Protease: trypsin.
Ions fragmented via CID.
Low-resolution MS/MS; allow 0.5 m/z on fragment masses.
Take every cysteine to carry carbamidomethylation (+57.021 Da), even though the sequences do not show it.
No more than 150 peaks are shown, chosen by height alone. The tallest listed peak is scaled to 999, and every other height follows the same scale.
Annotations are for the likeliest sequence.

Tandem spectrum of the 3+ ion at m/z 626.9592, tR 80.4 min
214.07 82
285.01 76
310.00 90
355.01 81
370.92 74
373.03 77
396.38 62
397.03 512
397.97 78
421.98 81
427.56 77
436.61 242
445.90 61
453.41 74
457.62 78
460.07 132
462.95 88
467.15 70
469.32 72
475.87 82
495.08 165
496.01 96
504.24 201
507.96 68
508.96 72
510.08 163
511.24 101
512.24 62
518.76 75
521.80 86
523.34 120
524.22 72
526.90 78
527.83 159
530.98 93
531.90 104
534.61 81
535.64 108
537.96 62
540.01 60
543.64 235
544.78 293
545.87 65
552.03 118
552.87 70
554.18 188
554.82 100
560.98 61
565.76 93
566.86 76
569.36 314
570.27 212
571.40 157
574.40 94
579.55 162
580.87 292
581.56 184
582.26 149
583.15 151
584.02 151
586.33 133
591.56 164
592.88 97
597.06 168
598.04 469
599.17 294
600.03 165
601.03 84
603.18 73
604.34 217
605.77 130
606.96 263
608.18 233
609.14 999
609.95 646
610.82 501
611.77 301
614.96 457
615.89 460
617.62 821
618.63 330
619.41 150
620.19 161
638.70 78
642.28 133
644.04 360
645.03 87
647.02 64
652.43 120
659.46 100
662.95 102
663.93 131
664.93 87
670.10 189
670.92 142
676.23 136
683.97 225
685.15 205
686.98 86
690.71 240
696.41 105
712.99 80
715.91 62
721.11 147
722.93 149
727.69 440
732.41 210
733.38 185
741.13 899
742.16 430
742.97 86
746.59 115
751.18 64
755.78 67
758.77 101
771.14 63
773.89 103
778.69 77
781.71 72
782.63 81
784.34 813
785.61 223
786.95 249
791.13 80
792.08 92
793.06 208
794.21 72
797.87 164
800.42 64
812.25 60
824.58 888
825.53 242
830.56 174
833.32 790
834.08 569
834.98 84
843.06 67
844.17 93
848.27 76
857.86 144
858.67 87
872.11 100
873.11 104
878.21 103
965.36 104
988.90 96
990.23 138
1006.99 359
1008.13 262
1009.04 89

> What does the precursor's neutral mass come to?
A neutral mass of 1877.856 Da follows from (m/z − 1.00728) × 3.

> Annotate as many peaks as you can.
285.01 is b3+, 310.00 is y2+, 397.03 is y3+, 397.97 is y3+ iso1, 436.61 is y8++, 504.24 is b9++, 510.08 is y4+, 569.36 is b10++, 597.06 is y5+, 598.04 is b11++, 644.04 is b6+, 645.03 is b6+ iso1, 741.13 is y7+, 742.16 is y7+ iso1, 791.13 is b7+, 797.87 is y14++, 833.32 is y15++, 872.11 is y8+, 878.21 is b8+

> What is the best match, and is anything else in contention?
NVAEMVFSEMGSSLSYK (99%)

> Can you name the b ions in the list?
b3, b6, b7, b8, b9, b10 and b11.